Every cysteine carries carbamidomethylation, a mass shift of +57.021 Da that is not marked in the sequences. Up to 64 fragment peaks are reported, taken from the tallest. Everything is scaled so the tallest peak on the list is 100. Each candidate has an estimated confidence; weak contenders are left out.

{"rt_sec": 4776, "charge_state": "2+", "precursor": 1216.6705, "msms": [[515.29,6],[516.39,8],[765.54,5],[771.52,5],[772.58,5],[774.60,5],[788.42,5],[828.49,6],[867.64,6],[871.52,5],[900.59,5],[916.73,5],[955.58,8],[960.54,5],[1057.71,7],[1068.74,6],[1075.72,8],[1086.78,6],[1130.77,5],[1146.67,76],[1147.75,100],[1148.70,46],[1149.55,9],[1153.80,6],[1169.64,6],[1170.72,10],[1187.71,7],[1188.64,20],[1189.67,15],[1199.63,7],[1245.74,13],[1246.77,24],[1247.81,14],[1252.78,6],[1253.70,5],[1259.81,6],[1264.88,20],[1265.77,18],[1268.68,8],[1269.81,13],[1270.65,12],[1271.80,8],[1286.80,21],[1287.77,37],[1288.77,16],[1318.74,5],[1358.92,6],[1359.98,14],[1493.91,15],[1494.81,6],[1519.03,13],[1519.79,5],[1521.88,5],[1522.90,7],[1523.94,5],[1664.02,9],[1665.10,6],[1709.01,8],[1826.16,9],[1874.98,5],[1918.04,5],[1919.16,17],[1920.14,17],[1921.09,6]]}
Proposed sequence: VTSNLPIWYLVPDGIVQYINK, probable
Modified residues: none | Precursor error: +4.6 ppm | Observed mass: 2431.326 Da | Residues whose order the peaks leave open: V1-L5, P6-W8, P12-K21
Assigned peaks:
m/z 1146.67: y10
m/z 1286.80: b11
m/z 1245.74: y11
m/z 1269.81: b11-NH3
m/z 1270.65: b11-NH3 13C
m/z 1170.72: b10-NH3
m/z 1268.68: b11-H2O
m/z 1187.71: b10
m/z 1057.71: b9-NH3
m/z 1169.64: b10-H2O
m/z 1358.92: y12
m/z 515.29: b5
m/z 1521.88: y13
m/z 1918.04: y16

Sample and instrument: Sample species: Cutibacterium granulosum DSM 20700. Protease: trypsin. Instrument = Orbitrap Fusion Lumos; fragmentation = CID. Fragments were measured at unit resolution, so match them within 0.5 m/z.